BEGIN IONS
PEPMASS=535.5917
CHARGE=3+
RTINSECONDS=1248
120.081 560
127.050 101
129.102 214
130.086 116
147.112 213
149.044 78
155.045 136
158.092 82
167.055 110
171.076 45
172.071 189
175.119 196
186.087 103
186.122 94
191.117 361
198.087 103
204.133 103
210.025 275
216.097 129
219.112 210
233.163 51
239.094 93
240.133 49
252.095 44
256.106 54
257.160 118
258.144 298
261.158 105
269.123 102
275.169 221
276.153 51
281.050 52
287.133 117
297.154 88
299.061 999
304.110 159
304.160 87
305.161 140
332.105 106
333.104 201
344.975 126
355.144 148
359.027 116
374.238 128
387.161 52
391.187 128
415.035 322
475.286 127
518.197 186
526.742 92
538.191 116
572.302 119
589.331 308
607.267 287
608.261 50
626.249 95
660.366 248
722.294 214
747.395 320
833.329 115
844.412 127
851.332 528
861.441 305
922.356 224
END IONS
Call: GNNTANATNSANTVQK [99%]
Mods: none; Elemental formula: C62H105N23O27; Theoretical neutral mass: 1603.7550 Da; Intensity explained: 32%; Bonds covered: 10 of 15; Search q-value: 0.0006; Source protein: Suppressor protein STM1 (STM1, P39015); Position in protein: 245-260; Taxon: Saccharomyces cerevisiae; Stretches of unproven order: G1-N2, N3-T4, A5-T8
Interpreted peaks:
- 147.112: y1
- 275.169: y2
- 374.238: y3
- 475.286: y4
- 589.331: y5
- 660.366: y6
- 747.395: y7
- 861.441: y8
- 172.071: b2
- 387.161: b4
- 129.102: y1-18
- 130.086: y1-17
- 257.160: y2-18
- 258.144: y2-17
- 572.302: y5-17
- 844.412: y8-17
- 155.045: b2-17
- 626.249: b7-17
- 269.123: int(NTA-18)
- 287.133: int(NTA)

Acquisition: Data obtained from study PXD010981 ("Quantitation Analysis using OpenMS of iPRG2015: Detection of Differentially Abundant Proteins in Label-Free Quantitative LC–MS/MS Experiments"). Source organism: Saccharomyces cerevisiae. Digest: trypsin. Acquired on Q Exactive with HCD.